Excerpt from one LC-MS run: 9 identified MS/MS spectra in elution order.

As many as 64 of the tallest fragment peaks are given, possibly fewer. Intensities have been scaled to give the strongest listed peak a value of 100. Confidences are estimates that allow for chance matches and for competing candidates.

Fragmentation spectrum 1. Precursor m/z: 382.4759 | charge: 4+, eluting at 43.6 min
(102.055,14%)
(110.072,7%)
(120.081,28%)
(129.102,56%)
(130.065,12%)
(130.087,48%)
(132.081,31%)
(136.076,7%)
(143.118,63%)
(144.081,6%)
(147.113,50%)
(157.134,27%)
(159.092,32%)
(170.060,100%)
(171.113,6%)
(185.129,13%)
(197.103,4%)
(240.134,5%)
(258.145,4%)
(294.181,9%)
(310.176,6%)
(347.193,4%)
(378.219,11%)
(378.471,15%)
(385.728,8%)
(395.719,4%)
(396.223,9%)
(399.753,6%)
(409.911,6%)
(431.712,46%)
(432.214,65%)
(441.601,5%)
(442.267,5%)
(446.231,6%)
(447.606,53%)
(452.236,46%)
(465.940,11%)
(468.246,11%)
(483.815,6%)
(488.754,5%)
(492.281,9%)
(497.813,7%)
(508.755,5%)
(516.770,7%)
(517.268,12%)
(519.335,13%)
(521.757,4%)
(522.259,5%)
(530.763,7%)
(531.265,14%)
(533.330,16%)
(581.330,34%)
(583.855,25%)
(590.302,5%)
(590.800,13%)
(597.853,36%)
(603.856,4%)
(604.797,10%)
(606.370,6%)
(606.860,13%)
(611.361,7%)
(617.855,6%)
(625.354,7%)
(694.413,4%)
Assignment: WIRTSLARPVAEK
P(correct): 99%
Calculated monoisotopic mass: 1525.8729 Da; Precursor mass error: +1.0 ppm; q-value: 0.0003; Precursor neutral mass: 1525.874 Da
Interpreted peaks:
(102.055,14%) imm E
(110.072,7%) ?
(120.081,28%) ?
(129.102,56%) y1-H2O
(130.065,12%) ?
(130.087,48%) y1-NH3
(132.081,31%) ?
(136.076,7%) ?
(143.118,63%) ?
(144.081,6%) ?
(147.113,50%) y1
(157.134,27%) ?
(159.092,32%) imm W
(170.060,100%) ?
(171.113,6%) ?
(185.129,13%) ?
(197.103,4%) ?
(240.134,5%) ?
(258.145,4%) y2-H2O
(294.181,9%) ?
(310.176,6%) ?
(347.193,4%) y3
(378.219,11%) parent-NH3++++
(378.471,15%) parent-NH3++++ isotope
(385.728,8%) y7++
(395.719,4%) ?
(396.223,9%) ?
(399.753,6%) ?
(409.911,6%) y11+++
(431.712,46%) ?
(432.214,65%) ?
(441.601,5%) ?
(442.267,5%) y8++
(446.231,6%) ?
(447.606,53%) y12+++
(452.236,46%) ?
(465.940,11%) ?
(468.246,11%) ?
(483.815,6%) ?
(488.754,5%) ?
(492.281,9%) ?
(497.813,7%) ?
(508.755,5%) ?
(516.770,7%) ?
(517.268,12%) ?
(519.335,13%) ?
(521.757,4%) ?
(522.259,5%) ?
(530.763,7%) ?
(531.265,14%) ?
(533.330,16%) ?
(581.330,34%) ?
(583.855,25%) ?
(590.302,5%) ?
(590.800,13%) ?
(597.853,36%) ?
(603.856,4%) ?
(604.797,10%) ?
(606.370,6%) ?
(606.860,13%) ?
(611.361,7%) ?
(617.855,6%) b11-NH3++
(625.354,7%) ?
(694.413,4%) ?

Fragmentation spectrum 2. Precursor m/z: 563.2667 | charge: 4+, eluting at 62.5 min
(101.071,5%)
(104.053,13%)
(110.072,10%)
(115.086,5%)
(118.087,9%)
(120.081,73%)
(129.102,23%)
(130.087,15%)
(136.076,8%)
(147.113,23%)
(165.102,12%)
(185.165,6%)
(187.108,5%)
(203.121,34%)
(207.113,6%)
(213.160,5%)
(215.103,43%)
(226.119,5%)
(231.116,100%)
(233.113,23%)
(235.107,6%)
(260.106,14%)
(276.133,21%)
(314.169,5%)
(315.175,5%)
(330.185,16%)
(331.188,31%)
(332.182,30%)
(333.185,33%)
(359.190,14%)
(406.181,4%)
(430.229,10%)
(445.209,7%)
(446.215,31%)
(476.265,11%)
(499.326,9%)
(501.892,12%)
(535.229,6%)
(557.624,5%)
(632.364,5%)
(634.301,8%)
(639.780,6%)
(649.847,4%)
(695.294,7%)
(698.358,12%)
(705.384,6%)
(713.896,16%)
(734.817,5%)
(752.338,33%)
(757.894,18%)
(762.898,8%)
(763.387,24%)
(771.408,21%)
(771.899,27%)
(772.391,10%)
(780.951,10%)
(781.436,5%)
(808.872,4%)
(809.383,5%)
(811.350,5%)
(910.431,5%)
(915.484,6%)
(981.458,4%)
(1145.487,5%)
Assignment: FQMQVLPQCGHAVHEDAPDK
P(correct): 99%
Calculated monoisotopic mass: 2249.0358 Da; Precursor mass error: +0.9 ppm; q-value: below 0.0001; Precursor neutral mass: 2249.038 Da
Interpreted peaks:
(101.071,5%) imm Q
(104.053,13%) imm M
(110.072,10%) imm H
(115.086,5%) ?
(118.087,9%) ?
(120.081,73%) imm F
(129.102,23%) y1-H2O
(130.087,15%) y1-NH3
(136.076,8%) ?
(147.113,23%) y1
(165.102,12%) ?
(185.165,6%) ?
(187.108,5%) ?
(203.121,34%) ?
(207.113,6%) ?
(213.160,5%) ?
(215.103,43%) ?
(226.119,5%) ?
(231.116,100%) ?
(233.113,23%) ?
(235.107,6%) ?
(260.106,14%) ?
(276.133,21%) b2
(314.169,5%) ?
(315.175,5%) ?
(330.185,16%) ?
(331.188,31%) ?
(332.182,30%) ?
(333.185,33%) ?
(359.190,14%) y3
(406.181,4%) y7++
(430.229,10%) y4
(445.209,7%) ?
(446.215,31%) ?
(476.265,11%) ?
(499.326,9%) ?
(501.892,12%) y14+++
(535.229,6%) b4
(557.624,5%) ?
(632.364,5%) ?
(634.301,8%) b5
(639.780,6%) y12++
(649.847,4%) ?
(695.294,7%) y13-NH3++
(698.358,12%) ?
(705.384,6%) ?
(713.896,16%) ?
(734.817,5%) ?
(752.338,33%) y14++
(757.894,18%) ?
(762.898,8%) ?
(763.387,24%) ?
(771.408,21%) ?
(771.899,27%) ?
(772.391,10%) ?
(780.951,10%) ?
(781.436,5%) ?
(808.872,4%) y15++
(809.383,5%) ?
(811.350,5%) y7
(910.431,5%) y8
(915.484,6%) ?
(981.458,4%) y9
(1145.487,5%) ?

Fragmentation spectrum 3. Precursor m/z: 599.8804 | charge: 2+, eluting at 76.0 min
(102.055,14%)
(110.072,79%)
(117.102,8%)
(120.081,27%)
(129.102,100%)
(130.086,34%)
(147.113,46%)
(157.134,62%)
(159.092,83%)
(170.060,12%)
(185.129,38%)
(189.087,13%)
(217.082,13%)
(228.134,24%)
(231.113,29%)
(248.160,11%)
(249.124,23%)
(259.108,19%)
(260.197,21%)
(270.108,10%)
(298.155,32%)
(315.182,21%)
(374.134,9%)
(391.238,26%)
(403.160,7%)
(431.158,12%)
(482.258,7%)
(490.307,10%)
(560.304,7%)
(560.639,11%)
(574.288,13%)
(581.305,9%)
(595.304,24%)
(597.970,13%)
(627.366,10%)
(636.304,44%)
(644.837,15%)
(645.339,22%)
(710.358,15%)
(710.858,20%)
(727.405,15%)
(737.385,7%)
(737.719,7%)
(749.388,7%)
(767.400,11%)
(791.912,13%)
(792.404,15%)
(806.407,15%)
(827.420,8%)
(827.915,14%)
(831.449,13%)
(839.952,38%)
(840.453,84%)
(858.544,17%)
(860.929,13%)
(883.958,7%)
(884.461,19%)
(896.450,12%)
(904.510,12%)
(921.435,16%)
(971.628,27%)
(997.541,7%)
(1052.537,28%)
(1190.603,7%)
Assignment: VQLSLLERLK
P(correct): 90%
Calculated monoisotopic mass: 1197.7445 Da; Precursor mass error: +1.4 ppm; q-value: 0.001; Precursor neutral mass: 1197.746 Da
Interpreted peaks:
(102.055,14%) imm E
(110.072,79%) ?
(117.102,8%) ?
(120.081,27%) ?
(129.102,100%) y1-H2O
(130.086,34%) y1-NH3
(147.113,46%) y1
(157.134,62%) ?
(159.092,83%) ?
(170.060,12%) ?
(185.129,38%) ?
(189.087,13%) ?
(217.082,13%) ?
(228.134,24%) b2
(231.113,29%) ?
(248.160,11%) ?
(249.124,23%) ?
(259.108,19%) ?
(260.197,21%) y2
(270.108,10%) ?
(298.155,32%) ?
(315.182,21%) ?
(374.134,9%) ?
(391.238,26%) ?
(403.160,7%) ?
(431.158,12%) ?
(482.258,7%) ?
(490.307,10%) ?
(560.304,7%) ?
(560.639,11%) ?
(574.288,13%) ?
(581.305,9%) ?
(595.304,24%) ?
(597.970,13%) ?
(627.366,10%) ?
(636.304,44%) ?
(644.837,15%) ?
(645.339,22%) ?
(710.358,15%) ?
(710.858,20%) ?
(727.405,15%) ?
(737.385,7%) ?
(737.719,7%) ?
(749.388,7%) ?
(767.400,11%) ?
(791.912,13%) ?
(792.404,15%) ?
(806.407,15%) ?
(827.420,8%) ?
(827.915,14%) ?
(831.449,13%) ?
(839.952,38%) ?
(840.453,84%) ?
(858.544,17%) y7
(860.929,13%) ?
(883.958,7%) ?
(884.461,19%) ?
(896.450,12%) ?
(904.510,12%) ?
(921.435,16%) ?
(971.628,27%) y8
(997.541,7%) ?
(1052.537,28%) ?
(1190.603,7%) ?

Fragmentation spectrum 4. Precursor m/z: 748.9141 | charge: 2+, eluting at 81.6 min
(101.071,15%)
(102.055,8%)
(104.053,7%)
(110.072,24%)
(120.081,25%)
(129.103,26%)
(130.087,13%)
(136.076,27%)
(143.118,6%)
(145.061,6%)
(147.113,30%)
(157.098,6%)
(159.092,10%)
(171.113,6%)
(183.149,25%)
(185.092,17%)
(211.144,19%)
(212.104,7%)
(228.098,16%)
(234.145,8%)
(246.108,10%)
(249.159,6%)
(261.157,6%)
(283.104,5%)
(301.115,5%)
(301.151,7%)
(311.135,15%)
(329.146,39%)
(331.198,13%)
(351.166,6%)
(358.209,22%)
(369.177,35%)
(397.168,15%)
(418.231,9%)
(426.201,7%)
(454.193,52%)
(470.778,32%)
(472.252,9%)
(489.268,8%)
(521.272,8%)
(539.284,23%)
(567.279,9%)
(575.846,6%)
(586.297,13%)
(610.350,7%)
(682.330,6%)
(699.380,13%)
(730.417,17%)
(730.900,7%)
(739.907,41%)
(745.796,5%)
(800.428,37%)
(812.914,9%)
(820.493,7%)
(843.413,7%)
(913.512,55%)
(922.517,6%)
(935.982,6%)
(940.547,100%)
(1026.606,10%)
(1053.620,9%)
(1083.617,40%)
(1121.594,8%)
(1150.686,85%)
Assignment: SGTTPLPLGAIASPSK
P(correct): 90%
Calculated monoisotopic mass: 1495.8246 Da; Precursor mass error: -7.3 ppm; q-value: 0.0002; Precursor neutral mass: 1495.814 Da
Interpreted peaks:
(101.071,15%) ?
(102.055,8%) ?
(104.053,7%) ?
(110.072,24%) ?
(120.081,25%) ?
(129.103,26%) y1-H2O
(130.087,13%) y1-NH3
(136.076,27%) ?
(143.118,6%) int. LG-CO
(145.061,6%) b2
(147.113,30%) y1
(157.098,6%) int. SP-CO
(159.092,10%) ?
(171.113,6%) int. LG
(183.149,25%) int. PL-CO
(185.092,17%) int. SP
(211.144,19%) int. PL
(212.104,7%) ?
(228.098,16%) b3-H2O
(234.145,8%) y2
(246.108,10%) b3
(249.159,6%) ?
(261.157,6%) ?
(283.104,5%) ?
(301.115,5%) ?
(301.151,7%) ?
(311.135,15%) ?
(329.146,39%) b4-H2O
(331.198,13%) y3
(351.166,6%) ?
(358.209,22%) ?
(369.177,35%) ?
(397.168,15%) ?
(418.231,9%) y4
(426.201,7%) b5-H2O
(454.193,52%) ?
(470.778,32%) y10++
(472.252,9%) ?
(489.268,8%) y5
(521.272,8%) ?
(539.284,23%) b6-H2O
(567.279,9%) ?
(575.846,6%) y12++
(586.297,13%) ?
(610.350,7%) ?
(682.330,6%) ?
(699.380,13%) ?
(730.417,17%) y8
(730.900,7%) ?
(739.907,41%) ?
(745.796,5%) ?
(800.428,37%) ?
(812.914,9%) ?
(820.493,7%) ?
(843.413,7%) ?
(913.512,55%) ?
(922.517,6%) ?
(935.982,6%) ?
(940.547,100%) y10
(1026.606,10%) ?
(1053.620,9%) ?
(1083.617,40%) ?
(1121.594,8%) ?
(1150.686,85%) y12

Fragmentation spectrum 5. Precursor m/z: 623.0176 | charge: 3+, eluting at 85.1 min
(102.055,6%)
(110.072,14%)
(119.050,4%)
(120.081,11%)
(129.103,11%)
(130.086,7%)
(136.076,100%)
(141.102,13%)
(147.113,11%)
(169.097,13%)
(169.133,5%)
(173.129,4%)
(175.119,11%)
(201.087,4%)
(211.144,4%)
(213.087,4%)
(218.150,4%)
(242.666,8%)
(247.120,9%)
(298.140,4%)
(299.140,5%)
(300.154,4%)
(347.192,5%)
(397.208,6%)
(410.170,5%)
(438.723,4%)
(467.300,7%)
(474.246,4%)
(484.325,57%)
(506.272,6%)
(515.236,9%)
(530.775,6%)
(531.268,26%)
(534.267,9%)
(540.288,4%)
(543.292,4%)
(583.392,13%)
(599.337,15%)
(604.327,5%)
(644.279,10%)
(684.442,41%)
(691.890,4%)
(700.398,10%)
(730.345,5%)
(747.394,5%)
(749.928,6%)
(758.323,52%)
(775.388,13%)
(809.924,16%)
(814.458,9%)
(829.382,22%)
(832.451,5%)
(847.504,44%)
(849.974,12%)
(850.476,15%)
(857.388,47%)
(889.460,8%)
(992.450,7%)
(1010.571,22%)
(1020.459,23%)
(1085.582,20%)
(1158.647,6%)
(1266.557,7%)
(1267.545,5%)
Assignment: APAEVQITAEQLLREAK
P(correct): 90%
Calculated monoisotopic mass: 1866.0211 Da; Precursor mass error: +5.3 ppm; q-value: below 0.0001; Precursor neutral mass: 1866.031 Da
Interpreted peaks:
(102.055,6%) imm E
(110.072,14%) ?
(119.050,4%) ?
(120.081,11%) ?
(129.103,11%) y1-H2O
(130.086,7%) y1-NH3
(136.076,100%) ?
(141.102,13%) a2
(147.113,11%) y1
(169.097,13%) b2
(169.133,5%) ?
(173.129,4%) ?
(175.119,11%) ?
(201.087,4%) ?
(211.144,4%) ?
(213.087,4%) ?
(218.150,4%) y2
(242.666,8%) ?
(247.120,9%) ?
(298.140,4%) ?
(299.140,5%) ?
(300.154,4%) ?
(347.192,5%) y3
(397.208,6%) ?
(410.170,5%) ?
(438.723,4%) ?
(467.300,7%) ?
(474.246,4%) ?
(484.325,57%) ?
(506.272,6%) ?
(515.236,9%) ?
(530.775,6%) ?
(531.268,26%) ?
(534.267,9%) ?
(540.288,4%) ?
(543.292,4%) ?
(583.392,13%) ?
(599.337,15%) y16+++
(604.327,5%) ?
(644.279,10%) ?
(684.442,41%) ?
(691.890,4%) y12-NH3++
(700.398,10%) y12++
(730.345,5%) ?
(747.394,5%) ?
(749.928,6%) y13++
(758.323,52%) ?
(775.388,13%) ?
(809.924,16%) ?
(814.458,9%) y14++
(829.382,22%) ?
(832.451,5%) ?
(847.504,44%) ?
(849.974,12%) y15++
(850.476,15%) y15++ isotope
(857.388,47%) ?
(889.460,8%) ?
(992.450,7%) ?
(1010.571,22%) ?
(1020.459,23%) ?
(1085.582,20%) ?
(1158.647,6%) y10
(1266.557,7%) ?
(1267.545,5%) ?
Probable co-eluting peptide: RGWDENVYYTVPLVR/3 at m/z 622.99, with y1 175.119, y4 484.325, b4 515.236, y5 583.392, b5 644.279, y6 684.442, b6 758.323, y7 847.504, b7 857.388, y8 1010.571, b8 1020.459

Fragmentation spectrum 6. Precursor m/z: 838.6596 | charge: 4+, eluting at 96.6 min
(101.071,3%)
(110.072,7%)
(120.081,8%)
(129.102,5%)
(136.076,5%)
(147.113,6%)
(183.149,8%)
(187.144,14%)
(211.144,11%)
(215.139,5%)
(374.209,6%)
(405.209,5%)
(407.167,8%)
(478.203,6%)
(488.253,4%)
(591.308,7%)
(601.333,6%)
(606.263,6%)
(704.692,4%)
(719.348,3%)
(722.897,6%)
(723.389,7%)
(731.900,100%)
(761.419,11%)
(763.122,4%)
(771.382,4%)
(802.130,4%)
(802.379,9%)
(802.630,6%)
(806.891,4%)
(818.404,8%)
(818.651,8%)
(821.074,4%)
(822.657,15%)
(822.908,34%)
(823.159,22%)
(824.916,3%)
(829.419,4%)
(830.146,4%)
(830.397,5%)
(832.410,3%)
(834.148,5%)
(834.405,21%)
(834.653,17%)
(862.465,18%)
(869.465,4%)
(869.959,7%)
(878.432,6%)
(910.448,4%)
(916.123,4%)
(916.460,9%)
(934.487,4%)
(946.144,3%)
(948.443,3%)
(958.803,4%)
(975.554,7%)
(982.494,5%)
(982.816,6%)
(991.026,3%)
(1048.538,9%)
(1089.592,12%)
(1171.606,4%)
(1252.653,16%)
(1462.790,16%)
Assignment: [Gln->pyro-Glu]-QASHAQLGDAYDQEIRELRATLEM[Oxidation]VNHEK
P(correct): 90%
Calculated monoisotopic mass: 3350.5950 Da; Precursor mass error: +4.3 ppm; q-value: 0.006; Precursor neutral mass: 3350.609 Da
Interpreted peaks:
(101.071,3%) imm Q
(110.072,7%) imm H
(120.081,8%) ?
(129.102,5%) y1-H2O
(136.076,5%) imm Y
(147.113,6%) y1
(183.149,8%) ?
(187.144,14%) ?
(211.144,11%) ?
(215.139,5%) ?
(374.209,6%) ?
(405.209,5%) ?
(407.167,8%) b4
(478.203,6%) b5
(488.253,4%) ?
(591.308,7%) ?
(601.333,6%) ?
(606.263,6%) b6
(704.692,4%) y17+++
(719.348,3%) b7
(722.897,6%) ?
(723.389,7%) ?
(731.900,100%) ?
(761.419,11%) ?
(763.122,4%) ?
(771.382,4%) y26++++
(802.130,4%) ?
(802.379,9%) ?
(802.630,6%) ?
(806.891,4%) ?
(818.404,8%) ?
(818.651,8%) ?
(821.074,4%) y20+++
(822.657,15%) parent-CH4SO++++
(822.908,34%) parent-CH4SO++++ isotope
(823.159,22%) parent-CH4SO++++ 2nd isotope
(824.916,3%) ?
(829.419,4%) ?
(830.146,4%) ?
(830.397,5%) ?
(832.410,3%) ?
(834.148,5%) parent-H2O++++
(834.405,21%) parent-NH3++++
(834.653,17%) parent-NH3++++ isotope
(862.465,18%) y14-H2O++
(869.465,4%) ?
(869.959,7%) ?
(878.432,6%) y22+++
(910.448,4%) ?
(916.123,4%) y23+++
(916.460,9%) y23+++ isotope
(934.487,4%) ?
(946.144,3%) ?
(948.443,3%) b17++
(958.803,4%) y24+++
(975.554,7%) ?
(982.494,5%) y25+++
(982.816,6%) ?
(991.026,3%) ?
(1048.538,9%) ?
(1089.592,12%) ?
(1171.606,4%) ?
(1252.653,16%) ?
(1462.790,16%) ?
Probable co-eluting peptide: TIPLYNLTGLSVSNGK/2 at m/z 838.97, with b2 215.139, y4 405.209, y6 591.308, y8 761.419, y10 975.554, y11 1089.592, y12 1252.653, y14 1462.790

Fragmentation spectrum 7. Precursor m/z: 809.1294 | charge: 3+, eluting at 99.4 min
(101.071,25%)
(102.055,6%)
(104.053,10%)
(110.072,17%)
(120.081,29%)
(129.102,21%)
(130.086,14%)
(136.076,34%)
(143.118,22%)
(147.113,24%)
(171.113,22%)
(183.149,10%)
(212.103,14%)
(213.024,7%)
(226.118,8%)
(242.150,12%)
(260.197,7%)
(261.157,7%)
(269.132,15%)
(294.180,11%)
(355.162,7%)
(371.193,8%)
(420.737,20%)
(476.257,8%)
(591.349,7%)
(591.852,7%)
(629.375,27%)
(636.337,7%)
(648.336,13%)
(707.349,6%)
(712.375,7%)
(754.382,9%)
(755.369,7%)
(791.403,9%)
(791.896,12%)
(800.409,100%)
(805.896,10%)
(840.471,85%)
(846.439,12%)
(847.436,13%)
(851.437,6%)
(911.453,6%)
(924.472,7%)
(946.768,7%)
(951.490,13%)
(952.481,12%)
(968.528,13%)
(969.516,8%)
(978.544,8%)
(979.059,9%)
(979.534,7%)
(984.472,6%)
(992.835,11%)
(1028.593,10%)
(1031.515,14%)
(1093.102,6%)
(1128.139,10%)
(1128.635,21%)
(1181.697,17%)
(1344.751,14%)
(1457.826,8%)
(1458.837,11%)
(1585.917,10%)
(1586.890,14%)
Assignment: AVAEVLVRTIEYLQPNPASRAK
P(correct): 90%
Calculated monoisotopic mass: 2424.3489 Da; Precursor mass error: +7.2 ppm; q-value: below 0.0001; Precursor neutral mass: 2424.366 Da
Interpreted peaks:
(101.071,25%) imm Q
(102.055,6%) imm E
(104.053,10%) ?
(110.072,17%) ?
(120.081,29%) ?
(129.102,21%) y1-H2O
(130.086,14%) y1-NH3
(136.076,34%) imm Y
(143.118,22%) a2
(147.113,24%) y1
(171.113,22%) b2
(183.149,10%) ?
(212.103,14%) int. PN
(213.024,7%) ?
(226.118,8%) int. QP
(242.150,12%) b3
(260.197,7%) ?
(261.157,7%) ?
(269.132,15%) ?
(294.180,11%) ?
(355.162,7%) ?
(371.193,8%) b4
(420.737,20%) y8++
(476.257,8%) y9-NH3++
(591.349,7%) b11++
(591.852,7%) b11++ isotope
(629.375,27%) y6
(636.337,7%) ?
(648.336,13%) ?
(707.349,6%) ?
(712.375,7%) ?
(754.382,9%) ?
(755.369,7%) ?
(791.403,9%) ?
(791.896,12%) ?
(800.409,100%) ?
(805.896,10%) ?
(840.471,85%) y8
(846.439,12%) ?
(847.436,13%) ?
(851.437,6%) ?
(911.453,6%) ?
(924.472,7%) ?
(946.768,7%) ?
(951.490,13%) y9-NH3
(952.481,12%) ?
(968.528,13%) y9
(969.516,8%) ?
(978.544,8%) y17++
(979.059,9%) ?
(979.534,7%) ?
(984.472,6%) ?
(992.835,11%) ?
(1028.593,10%) ?
(1031.515,14%) ?
(1093.102,6%) ?
(1128.139,10%) y20++
(1128.635,21%) y20++ isotope
(1181.697,17%) b11
(1344.751,14%) b12
(1457.826,8%) b13
(1458.837,11%) b13 isotope
(1585.917,10%) b14
(1586.890,14%) ?

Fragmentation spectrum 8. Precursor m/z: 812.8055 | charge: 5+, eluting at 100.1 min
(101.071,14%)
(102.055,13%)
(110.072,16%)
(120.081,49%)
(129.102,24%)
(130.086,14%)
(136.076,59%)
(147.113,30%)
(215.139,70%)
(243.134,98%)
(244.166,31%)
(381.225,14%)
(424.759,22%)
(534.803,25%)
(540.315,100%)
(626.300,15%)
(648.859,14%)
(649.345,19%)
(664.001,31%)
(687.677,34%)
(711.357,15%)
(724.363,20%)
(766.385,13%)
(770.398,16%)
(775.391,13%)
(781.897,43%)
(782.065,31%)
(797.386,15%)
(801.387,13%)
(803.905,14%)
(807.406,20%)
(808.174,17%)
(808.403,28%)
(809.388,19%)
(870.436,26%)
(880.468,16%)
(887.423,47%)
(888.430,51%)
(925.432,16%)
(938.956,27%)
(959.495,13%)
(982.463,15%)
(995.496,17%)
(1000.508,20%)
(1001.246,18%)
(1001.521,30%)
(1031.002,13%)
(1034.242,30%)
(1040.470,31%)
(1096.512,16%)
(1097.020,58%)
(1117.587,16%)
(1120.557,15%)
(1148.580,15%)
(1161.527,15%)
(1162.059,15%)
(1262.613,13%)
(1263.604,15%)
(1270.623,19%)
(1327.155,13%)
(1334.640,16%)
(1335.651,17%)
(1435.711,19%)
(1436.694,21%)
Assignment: RLHLGTVAYGLDSMDEVQSHIFSIYTQQSQDPPAQK
P(correct): 90%
Calculated monoisotopic mass: 4058.9796 Da; Precursor mass error: +2.8 ppm; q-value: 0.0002; Precursor neutral mass: 4058.991 Da
Interpreted peaks:
(101.071,14%) imm Q
(102.055,13%) imm E
(110.072,16%) imm H
(120.081,49%) imm F
(129.102,24%) y1-H2O
(130.086,14%) y1-NH3
(136.076,59%) imm Y
(147.113,30%) y1
(215.139,70%) ?
(243.134,98%) ?
(244.166,31%) ?
(381.225,14%) ?
(424.759,22%) b8++
(534.803,25%) b10++
(540.315,100%) y5
(626.300,15%) ?
(648.859,14%) b12++
(649.345,19%) ?
(664.001,31%) ?
(687.677,34%) ?
(711.357,15%) ?
(724.363,20%) ?
(766.385,13%) y7-NH3
(770.398,16%) ?
(775.391,13%) ?
(781.897,43%) ?
(782.065,31%) ?
(797.386,15%) ?
(801.387,13%) ?
(803.905,14%) ?
(807.406,20%) ?
(808.174,17%) ?
(808.403,28%) ?
(809.388,19%) parent-NH3^5
(870.436,26%) y8
(880.468,16%) ?
(887.423,47%) ?
(888.430,51%) ?
(925.432,16%) ?
(938.956,27%) ?
(959.495,13%) ?
(982.463,15%) ?
(995.496,17%) ?
(1000.508,20%) ?
(1001.246,18%) ?
(1001.521,30%) ?
(1031.002,13%) ?
(1034.242,30%) ?
(1040.470,31%) ?
(1096.512,16%) b20-H2O++
(1097.020,58%) b20-NH3++
(1117.587,16%) ?
(1120.557,15%) ?
(1148.580,15%) ?
(1161.527,15%) ?
(1162.059,15%) b21++
(1262.613,13%) b34+++
(1263.604,15%) ?
(1270.623,19%) b23-NH3++
(1327.155,13%) b24-NH3++
(1334.640,16%) ?
(1335.651,17%) b24++
(1435.711,19%) ?
(1436.694,21%) ?

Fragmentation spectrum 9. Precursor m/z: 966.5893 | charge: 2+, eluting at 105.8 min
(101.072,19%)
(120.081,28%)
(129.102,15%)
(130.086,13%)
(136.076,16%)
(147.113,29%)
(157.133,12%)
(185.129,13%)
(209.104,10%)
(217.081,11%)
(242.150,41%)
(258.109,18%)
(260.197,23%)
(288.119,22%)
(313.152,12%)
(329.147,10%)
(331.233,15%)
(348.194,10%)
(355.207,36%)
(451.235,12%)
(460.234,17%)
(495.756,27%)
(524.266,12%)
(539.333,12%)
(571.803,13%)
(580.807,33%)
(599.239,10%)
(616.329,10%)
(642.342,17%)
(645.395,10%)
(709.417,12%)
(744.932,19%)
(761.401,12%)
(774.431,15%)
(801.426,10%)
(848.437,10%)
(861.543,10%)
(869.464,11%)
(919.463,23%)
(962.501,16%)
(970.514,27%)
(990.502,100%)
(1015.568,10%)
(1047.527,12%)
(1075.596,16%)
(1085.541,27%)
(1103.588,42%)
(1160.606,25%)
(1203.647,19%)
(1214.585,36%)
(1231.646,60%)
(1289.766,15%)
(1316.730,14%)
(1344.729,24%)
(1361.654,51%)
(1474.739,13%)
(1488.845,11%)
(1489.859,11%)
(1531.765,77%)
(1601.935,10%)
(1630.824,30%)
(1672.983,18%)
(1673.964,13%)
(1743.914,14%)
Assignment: [Gln->pyro-Glu]-QVPSQIAVTRLIQALALK
P(correct): 90%
Calculated monoisotopic mass: 1931.1568 Da; Precursor mass error: +3.8 ppm; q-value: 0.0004; Precursor neutral mass: 1931.164 Da
Interpreted peaks:
(101.072,19%) imm Q
(120.081,28%) ?
(129.102,15%) y1-H2O
(130.086,13%) y1-NH3
(136.076,16%) ?
(147.113,29%) y1
(157.133,12%) ?
(185.129,13%) ?
(209.104,10%) ?
(217.081,11%) ?
(242.150,41%) ?
(258.109,18%) ?
(260.197,23%) y2
(288.119,22%) ?
(313.152,12%) ?
(329.147,10%) ?
(331.233,15%) y3
(348.194,10%) ?
(355.207,36%) ?
(451.235,12%) ?
(460.234,17%) ?
(495.756,27%) ?
(524.266,12%) ?
(539.333,12%) ?
(571.803,13%) ?
(580.807,33%) ?
(599.239,10%) ?
(616.329,10%) ?
(642.342,17%) ?
(645.395,10%) b12++
(709.417,12%) b13++
(744.932,19%) b14++
(761.401,12%) ?
(774.431,15%) ?
(801.426,10%) ?
(848.437,10%) ?
(861.543,10%) y16++
(869.464,11%) ?
(919.463,23%) ?
(962.501,16%) ?
(970.514,27%) ?
(990.502,100%) ?
(1015.568,10%) ?
(1047.527,12%) ?
(1075.596,16%) ?
(1085.541,27%) ?
(1103.588,42%) ?
(1160.606,25%) ?
(1203.647,19%) ?
(1214.585,36%) ?
(1231.646,60%) ?
(1289.766,15%) b12
(1316.730,14%) ?
(1344.729,24%) ?
(1361.654,51%) ?
(1474.739,13%) ?
(1488.845,11%) b14
(1489.859,11%) b14 isotope
(1531.765,77%) ?
(1601.935,10%) b15
(1630.824,30%) ?
(1672.983,18%) b16
(1673.964,13%) ?
(1743.914,14%) ?
Probable co-eluting peptide: TDLRFQSAAIGALQEASEAYLVGLFEDTNLCAIHAK/4 at m/z 967.24, with b2 217.081, y3 355.207, y5 539.333, y6 642.342, b6 761.401, y8 869.464, b8 919.463, y9 970.514, b9 990.502, y10 1085.541, b10 1103.588, b11 1160.606, y11 1214.585, b12 1231.646, b13 1344.729, y12 1361.654, y13 1474.739, y14 1531.765, y15 1630.824, y16 1743.914

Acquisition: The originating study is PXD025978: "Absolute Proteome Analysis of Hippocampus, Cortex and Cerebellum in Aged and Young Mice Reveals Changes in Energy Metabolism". This one is from Mus musculus. Experimental condition: strain: C57BL/10J; extract: SDS lysate, MED FASP LysC and trypsin digest. Enzyme used for proteolysis: trypsin. These are HCD spectra acquired on Q Exactive HF.